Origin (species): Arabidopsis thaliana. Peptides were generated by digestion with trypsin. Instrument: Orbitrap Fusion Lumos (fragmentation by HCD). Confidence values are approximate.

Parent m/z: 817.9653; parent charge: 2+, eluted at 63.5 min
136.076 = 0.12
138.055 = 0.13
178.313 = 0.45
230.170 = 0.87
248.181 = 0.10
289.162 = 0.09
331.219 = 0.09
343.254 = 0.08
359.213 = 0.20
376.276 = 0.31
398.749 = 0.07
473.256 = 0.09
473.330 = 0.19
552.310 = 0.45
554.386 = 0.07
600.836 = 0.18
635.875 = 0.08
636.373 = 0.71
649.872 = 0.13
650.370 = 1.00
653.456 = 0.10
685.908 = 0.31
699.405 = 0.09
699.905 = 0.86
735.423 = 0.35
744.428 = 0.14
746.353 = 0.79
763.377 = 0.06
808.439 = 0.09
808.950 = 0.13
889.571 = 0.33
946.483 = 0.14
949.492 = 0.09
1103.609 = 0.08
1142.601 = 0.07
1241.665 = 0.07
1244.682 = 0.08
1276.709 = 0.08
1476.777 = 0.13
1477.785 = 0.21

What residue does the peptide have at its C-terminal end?
Phenylalanine, written F.

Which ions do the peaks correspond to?
whole tag 230.170 | a1 331.219 | b1 359.213 | b2 473.256 | b6^2+ 552.310 | int. K(tmt)PV 554.386 | b7^2+ 600.836 | b8^2+ 650.370 | int. K(tmt)PVV 653.456 | b9^2+ 699.905 | b10^2+ 735.423 | b5 746.353 | parent-18^2+ 808.950 | y6 889.571 | b6 1103.609 | y10 1276.709

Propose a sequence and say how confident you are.
1. (tmt)-ENGTDK(tmt)PVVAF, high, 99%

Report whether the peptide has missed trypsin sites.
None.

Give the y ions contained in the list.
y6 and y10.

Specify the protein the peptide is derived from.
Succinate--CoA ligase [ADP-forming] subunit alpha-2, mitochondrial (At5g23250, Q8LAD2), residues 269 to 279; number of other genes with the same peptide: 2.